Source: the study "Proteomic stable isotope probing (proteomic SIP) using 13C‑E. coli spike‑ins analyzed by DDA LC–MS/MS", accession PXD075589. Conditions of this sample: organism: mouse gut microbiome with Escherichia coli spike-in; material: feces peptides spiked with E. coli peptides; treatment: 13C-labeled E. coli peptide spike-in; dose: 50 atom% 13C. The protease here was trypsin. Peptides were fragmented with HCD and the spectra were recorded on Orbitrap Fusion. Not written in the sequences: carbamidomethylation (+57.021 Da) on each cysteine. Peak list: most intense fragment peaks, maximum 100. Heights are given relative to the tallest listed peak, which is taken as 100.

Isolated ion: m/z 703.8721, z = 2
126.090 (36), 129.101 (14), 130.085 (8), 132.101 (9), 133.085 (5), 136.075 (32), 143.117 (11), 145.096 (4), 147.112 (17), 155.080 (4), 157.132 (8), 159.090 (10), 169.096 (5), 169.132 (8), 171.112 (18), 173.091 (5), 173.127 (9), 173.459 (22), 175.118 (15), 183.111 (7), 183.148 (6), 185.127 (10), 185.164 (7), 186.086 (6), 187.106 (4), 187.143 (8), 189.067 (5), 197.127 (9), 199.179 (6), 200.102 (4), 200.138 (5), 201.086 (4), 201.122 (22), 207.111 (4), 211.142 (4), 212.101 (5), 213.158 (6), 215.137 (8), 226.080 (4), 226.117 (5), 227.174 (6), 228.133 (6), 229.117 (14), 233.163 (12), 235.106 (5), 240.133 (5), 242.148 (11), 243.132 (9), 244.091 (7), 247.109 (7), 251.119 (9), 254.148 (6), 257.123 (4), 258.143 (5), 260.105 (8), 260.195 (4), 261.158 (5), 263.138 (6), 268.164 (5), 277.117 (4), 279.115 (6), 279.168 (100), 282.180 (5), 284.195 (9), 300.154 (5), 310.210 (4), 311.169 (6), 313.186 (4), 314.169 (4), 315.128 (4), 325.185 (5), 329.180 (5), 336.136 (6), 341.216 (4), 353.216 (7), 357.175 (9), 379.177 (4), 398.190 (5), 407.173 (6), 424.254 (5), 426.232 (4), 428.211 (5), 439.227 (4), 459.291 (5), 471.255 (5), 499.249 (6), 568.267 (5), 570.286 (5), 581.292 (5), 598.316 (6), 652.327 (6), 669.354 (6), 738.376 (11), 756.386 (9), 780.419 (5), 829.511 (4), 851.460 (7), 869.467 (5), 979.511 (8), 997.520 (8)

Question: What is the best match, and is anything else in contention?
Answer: VALENAASIAGMFL, probability 99%

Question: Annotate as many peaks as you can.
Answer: y1+ 132.101, y2+ 279.168, y7+ 738.376, b2+ 171.112, b3+ 284.195, b6+ 598.316, b7+ 669.354, b8+ 756.386, b9+ 869.467, b11+ 997.520, y2-H2O+ 261.158, b6-NH3+ 581.292, b7-NH3+ 652.327, b9-H2O+ 851.460, b11-H2O+ 979.511, a2+ 143.117, internal-IAG 242.148, internal-NAA 257.123, internal-AGM 260.105, internal-ALE 314.169, internal-ENA 315.128, internal-SIAG 329.180, internal-GMF 336.136, internal-LEN 357.175, internal-AGMF 407.173, internal-ALEN 428.211

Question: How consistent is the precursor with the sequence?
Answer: Since the calculated m/z is 703.8710, the error works out to +1.5 ppm.